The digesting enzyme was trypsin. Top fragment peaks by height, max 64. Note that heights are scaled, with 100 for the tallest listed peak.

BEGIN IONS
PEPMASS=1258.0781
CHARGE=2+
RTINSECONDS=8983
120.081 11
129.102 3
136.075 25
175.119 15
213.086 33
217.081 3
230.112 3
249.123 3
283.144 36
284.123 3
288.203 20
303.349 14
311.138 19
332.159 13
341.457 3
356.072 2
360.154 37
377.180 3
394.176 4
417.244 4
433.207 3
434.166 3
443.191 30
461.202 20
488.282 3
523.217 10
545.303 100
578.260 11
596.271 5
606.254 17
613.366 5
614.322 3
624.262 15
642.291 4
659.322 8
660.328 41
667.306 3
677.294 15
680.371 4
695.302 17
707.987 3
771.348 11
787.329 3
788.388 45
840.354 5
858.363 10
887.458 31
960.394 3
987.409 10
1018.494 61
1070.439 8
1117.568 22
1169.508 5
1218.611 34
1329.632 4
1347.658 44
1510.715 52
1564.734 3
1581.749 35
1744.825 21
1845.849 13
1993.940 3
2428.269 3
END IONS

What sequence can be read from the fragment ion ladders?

Neutral mass 2514.142 Da (precursor m/z 1258.0781, 2+).

y ladder as read from the C-terminus, with water plus a proton (19.018) as the base:
y1 175.119: +156.101 = R
y2 288.203: +113.084 = L/I
y3 417.244: +129.041 = E
y4 488.282: +71.038 = A
y5 545.303: +57.021 = G
y6 660.328: +115.025 = tentatively D
y7 788.388: +128.060 = Q
y8 887.458: +99.070 = V
y9 1018.494: +131.036 = M
y10 1117.568: +99.074 = V
y11 1218.611: +101.043 = T
y12 1347.658: +129.047 = E
y13 1510.715: +163.057 = Y
y14 1581.749: +71.034 = A
y15 1744.825: +163.076 = Y
End of the y ladder to MH+: 770.32 = a stretch that the mass alone does not identify

b series | from N-terminus | start H+ (1.007):
b2 311.138: +310.131 = a gap that may be F + Y (this step gives no order)
b4 523.217: +212.079 = a gap that may be D + P (this step gives no order)

Joining the ladders at b 523.217 and y 1744.825: 248.11 = a gap that may be F + T (this step gives no order)

That gives <gap 310.131><gap 212.079><gap 248.11>YAYETVMVQ<gap 115.025>GAELR; these steps do not settle the rest. Leu and Ile weigh the same, so both are written L.

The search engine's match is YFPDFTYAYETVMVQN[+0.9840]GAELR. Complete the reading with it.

310.131 = YF (calculated 310.132)
212.079 = PD (calculated 212.080)
248.11 = FT (calculated 248.116)
115.025 = N[+0.9840] (calculated 115.027)
Total: 2514.141 Da calculated, 2514.142 Da from the precursor.

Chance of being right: 99%
Ion assignments: 120.081 is imm. F, 136.075 is imm. Y, 175.119 is y1, 213.086 is internal PD, 249.123 is internal FT, 283.144 is a2, 288.203 is y2, 311.138 is b2, 360.154 is internal FPD, 417.244 is y3, 461.202 is internal PDFT, 488.282 is y4, 523.217 is b4, 545.303 is y5, 624.262 is internal PDFTY, 660.328 is y6, 695.302 is internal PDFTYA, 788.388 is y7, 887.458 is y8, 1018.494 is y9, 1117.568 is y10, 1218.611 is y11, 1329.632 is y12-H2O, 1347.658 is y12, 1510.715 is y13, 1564.734 is y14-NH3, 1581.749 is y14, 1744.825 is y15, 1845.849 is y16